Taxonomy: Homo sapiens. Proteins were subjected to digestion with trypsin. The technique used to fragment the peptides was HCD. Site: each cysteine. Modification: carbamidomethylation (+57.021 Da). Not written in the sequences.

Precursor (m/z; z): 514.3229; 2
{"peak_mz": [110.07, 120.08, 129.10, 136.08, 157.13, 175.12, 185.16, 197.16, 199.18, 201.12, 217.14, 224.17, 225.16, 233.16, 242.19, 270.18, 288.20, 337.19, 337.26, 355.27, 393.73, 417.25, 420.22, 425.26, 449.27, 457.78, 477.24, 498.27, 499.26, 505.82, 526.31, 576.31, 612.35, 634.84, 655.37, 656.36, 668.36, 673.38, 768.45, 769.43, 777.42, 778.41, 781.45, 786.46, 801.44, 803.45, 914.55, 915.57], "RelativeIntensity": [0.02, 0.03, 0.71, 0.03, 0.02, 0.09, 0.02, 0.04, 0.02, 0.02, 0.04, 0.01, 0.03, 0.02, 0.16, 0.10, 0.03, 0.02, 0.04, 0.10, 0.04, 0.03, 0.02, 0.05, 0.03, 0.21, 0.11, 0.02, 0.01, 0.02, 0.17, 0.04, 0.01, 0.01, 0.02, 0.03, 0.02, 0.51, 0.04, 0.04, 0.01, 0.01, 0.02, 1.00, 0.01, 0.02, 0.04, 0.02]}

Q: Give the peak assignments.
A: 175.12 y1, 288.20 y2, 425.26 y3, 526.31 y4, 673.38 y5, 337.19 y5^2+, 786.46 y6, 393.73 y6^2+, 914.55 y7, 457.78 y7^2+, 242.19 b2, 355.27 b3, 655.37 y5-18, 656.36 y5-17, 768.45 y6-18, 769.43 y6-17, 449.27 y7-17^2+, 224.17 b2-18, 225.16 b2-17, 337.26 b3-18, 110.07 immonium H, 120.08 immonium F

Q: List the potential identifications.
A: LKLFTHLR
Reliability: 99%